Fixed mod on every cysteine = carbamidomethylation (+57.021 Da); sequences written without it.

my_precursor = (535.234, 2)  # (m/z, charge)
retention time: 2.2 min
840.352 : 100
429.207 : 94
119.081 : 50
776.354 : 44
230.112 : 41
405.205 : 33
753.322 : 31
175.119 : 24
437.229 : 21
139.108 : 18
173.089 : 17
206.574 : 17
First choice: TQSSNM(ox)ETR (98%)
Modified residues: oxidation on M6
Bond coverage: 4 of 8
Fragment annotation: 175.119 y(1) +R, 405.205 y(3) +ET, 753.322 y(6) +SNM(ox), 840.352 y(7) +S, 230.112 b(2) +TQ, 776.354 y(7)-CH4SO

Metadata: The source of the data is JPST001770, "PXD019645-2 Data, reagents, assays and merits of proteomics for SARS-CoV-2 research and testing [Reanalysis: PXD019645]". Digestion protease: trypsin. The instrument used was Orbitrap Fusion Lumos.